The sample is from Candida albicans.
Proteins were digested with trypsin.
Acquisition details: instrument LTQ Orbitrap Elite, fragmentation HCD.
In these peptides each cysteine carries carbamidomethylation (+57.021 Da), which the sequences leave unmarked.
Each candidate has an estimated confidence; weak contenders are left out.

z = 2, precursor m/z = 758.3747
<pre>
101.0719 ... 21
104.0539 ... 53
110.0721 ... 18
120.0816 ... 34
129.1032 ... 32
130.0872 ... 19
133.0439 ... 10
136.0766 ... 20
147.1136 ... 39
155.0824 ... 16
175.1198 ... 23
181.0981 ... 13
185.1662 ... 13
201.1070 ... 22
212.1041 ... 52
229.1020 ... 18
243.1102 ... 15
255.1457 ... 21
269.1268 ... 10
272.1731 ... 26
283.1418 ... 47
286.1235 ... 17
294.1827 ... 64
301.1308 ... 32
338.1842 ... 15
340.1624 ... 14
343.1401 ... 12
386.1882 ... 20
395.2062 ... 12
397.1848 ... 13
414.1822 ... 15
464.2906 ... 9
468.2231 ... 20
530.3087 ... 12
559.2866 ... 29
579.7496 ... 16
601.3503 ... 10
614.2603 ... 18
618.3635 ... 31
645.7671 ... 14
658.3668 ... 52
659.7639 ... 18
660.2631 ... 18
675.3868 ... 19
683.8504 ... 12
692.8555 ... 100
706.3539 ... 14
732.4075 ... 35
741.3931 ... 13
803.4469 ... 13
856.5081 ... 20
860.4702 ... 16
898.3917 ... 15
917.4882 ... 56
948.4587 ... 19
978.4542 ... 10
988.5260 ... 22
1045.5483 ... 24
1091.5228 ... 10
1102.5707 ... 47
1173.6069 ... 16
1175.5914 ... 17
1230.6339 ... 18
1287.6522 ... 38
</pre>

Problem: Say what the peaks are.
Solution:
- y18++, 692.8555
- y2, 294.1827
- y11, 917.4882
- immonium M, 104.0539
- internal-PGG, 212.1041
- y14, 1102.5707
- internal-PGGA, 283.1418
- y1, 147.1136
- y17, 1287.6522
- y8, 732.4075
- immonium F, 120.0816
- y1-H2O, 129.1032
- y6, 618.3635
- y13, 1045.5483
- y12, 988.5260
- a2, 201.1070
- a5, 386.1882
- y1-NH3, 130.0872
- y7, 675.3868
- y16, 1230.6339
- b2, 229.1020
- b3, 286.1235
- internal-PG, 155.0824
- y15, 1173.6069
- y10, 860.4702
- internal-GGAG, 243.1102
- b13, 898.3917
- b5, 414.1822
- internal-PGGAG, 340.1624
- y9, 803.4469
- internal-PGGAGG, 397.1848
- internal-GGPG, 269.1268
- y4, 464.2906

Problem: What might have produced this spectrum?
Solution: MPGGAGGAGGAGGPGGIFK
Chance of being right: 0.99

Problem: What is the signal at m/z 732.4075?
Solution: m/z 732.4075, ion y8, the last 8 residues (GGPGGIFK), charge 1+.

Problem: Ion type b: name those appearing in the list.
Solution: b2, b3, b5 and b13.

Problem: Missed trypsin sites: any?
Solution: Missed cleavages: none.